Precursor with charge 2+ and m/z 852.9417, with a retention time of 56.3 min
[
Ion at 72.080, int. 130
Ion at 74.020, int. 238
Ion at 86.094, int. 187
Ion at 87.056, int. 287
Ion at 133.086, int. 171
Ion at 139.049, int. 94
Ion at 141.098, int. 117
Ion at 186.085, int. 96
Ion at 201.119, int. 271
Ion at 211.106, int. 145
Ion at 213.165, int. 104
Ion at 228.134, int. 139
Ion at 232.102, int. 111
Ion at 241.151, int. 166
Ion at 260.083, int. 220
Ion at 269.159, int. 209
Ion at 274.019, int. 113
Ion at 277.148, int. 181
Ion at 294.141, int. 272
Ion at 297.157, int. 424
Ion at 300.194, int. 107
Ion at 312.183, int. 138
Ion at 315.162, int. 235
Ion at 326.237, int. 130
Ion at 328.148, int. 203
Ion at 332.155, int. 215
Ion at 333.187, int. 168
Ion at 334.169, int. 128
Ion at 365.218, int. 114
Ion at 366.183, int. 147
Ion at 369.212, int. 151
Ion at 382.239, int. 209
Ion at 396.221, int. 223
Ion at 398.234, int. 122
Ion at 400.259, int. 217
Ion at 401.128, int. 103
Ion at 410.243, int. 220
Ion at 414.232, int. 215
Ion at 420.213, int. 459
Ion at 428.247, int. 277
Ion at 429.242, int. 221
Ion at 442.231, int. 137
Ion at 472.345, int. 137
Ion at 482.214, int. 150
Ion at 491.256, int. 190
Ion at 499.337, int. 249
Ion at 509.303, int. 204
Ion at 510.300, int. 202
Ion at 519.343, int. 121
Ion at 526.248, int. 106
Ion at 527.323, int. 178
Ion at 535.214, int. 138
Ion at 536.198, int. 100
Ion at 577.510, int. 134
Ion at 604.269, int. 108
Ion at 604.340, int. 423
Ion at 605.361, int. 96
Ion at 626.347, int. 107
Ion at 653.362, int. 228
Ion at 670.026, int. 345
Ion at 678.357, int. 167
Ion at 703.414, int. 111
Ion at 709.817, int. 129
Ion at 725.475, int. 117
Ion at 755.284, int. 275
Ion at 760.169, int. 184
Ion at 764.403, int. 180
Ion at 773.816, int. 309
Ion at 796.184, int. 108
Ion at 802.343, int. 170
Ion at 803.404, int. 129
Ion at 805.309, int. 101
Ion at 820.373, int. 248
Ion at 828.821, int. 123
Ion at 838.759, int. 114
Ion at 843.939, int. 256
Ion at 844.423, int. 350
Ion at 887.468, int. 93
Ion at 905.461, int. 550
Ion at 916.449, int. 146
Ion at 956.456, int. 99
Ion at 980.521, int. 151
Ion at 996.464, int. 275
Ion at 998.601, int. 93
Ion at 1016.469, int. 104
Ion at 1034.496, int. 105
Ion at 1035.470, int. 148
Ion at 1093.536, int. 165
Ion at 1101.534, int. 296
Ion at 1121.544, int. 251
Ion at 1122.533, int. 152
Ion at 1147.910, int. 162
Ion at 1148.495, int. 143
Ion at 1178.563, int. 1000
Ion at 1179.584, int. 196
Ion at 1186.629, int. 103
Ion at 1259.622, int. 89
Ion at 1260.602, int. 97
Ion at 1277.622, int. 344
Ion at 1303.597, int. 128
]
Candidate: LNSLVGSESDVLASASR
Conf.: firm
Mass error: -0.1 ppm; Explained intensity: 41%; Bond coverage: 12 of 16; From protein: Protein disulfide-isomerase (L484_007658, W9RV77); Residues the ladder does not order: L1-N2, S9-D10, A15-R17
Labelled peaks: y3 333.187, y4 420.213, y5 491.256, y6 604.340, y7 703.414, y9 905.461, y10 1034.496, y11 1121.544, y12 1178.563, y13 1277.622, b2 228.134, b3 315.162, b4 428.247, b5 527.323, b11 1101.534, y9-H2O 887.468, y13-H2O 1259.622, y13-NH3 1260.602, b2-NH3 211.106, b3-H2O 297.157, b4-H2O 410.243, b5-H2O 509.303, b5-NH3 510.300, b7-H2O 653.362, prec-H2O²⁺ 843.939, prec-NH3²⁺ 844.423, int NSLV 414.232, imm V 72.080, imm L/I 86.094, imm N 87.056

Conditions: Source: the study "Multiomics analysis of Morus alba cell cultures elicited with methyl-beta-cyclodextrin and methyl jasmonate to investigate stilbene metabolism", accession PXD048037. Sample species: Morus alba. Digestion: trypsin. Which instrument and fragmentation? 6550 iFunnel Q-TOF LC/MS and CID.